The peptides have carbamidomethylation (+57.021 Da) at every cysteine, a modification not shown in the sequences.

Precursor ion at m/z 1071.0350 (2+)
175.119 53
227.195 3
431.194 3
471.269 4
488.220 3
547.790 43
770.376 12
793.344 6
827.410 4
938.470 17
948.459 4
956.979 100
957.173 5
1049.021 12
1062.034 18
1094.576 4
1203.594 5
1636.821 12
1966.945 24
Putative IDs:
1. IDASTPLSFDRPAPPANTDR, 90%
Mods: none; Mass error: +0.3 ppm; Bonds covered: 7 of 19; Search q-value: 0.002; Source protein: Lipoprotein (MXAN_2722, Q1D8T4); Position in protein: 193-212; Neutral mass: 2140.055 Da; Order not fixed by the main ion series: I1-D2, A3-T5, P6-D10, P12-A13, P14-A16, N17-D19
Ion assignments:
ion	m/z
y_1	175.119
y_7	770.376
y_9	938.470
y_10	1094.576
y_10++	547.790
y_15++	827.410
y_18++	956.979
b_11	1203.594
b_16	1636.821
b_19	1966.945
y_18-NH3++	948.459
p-H2O++	1062.034

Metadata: The sample was sourced from Myxococcus xanthus DK 1622. Sample conditions: strain: DK1622 derivative. The peptides result from digestion with trypsin. Mass spectrometer: Q Exactive.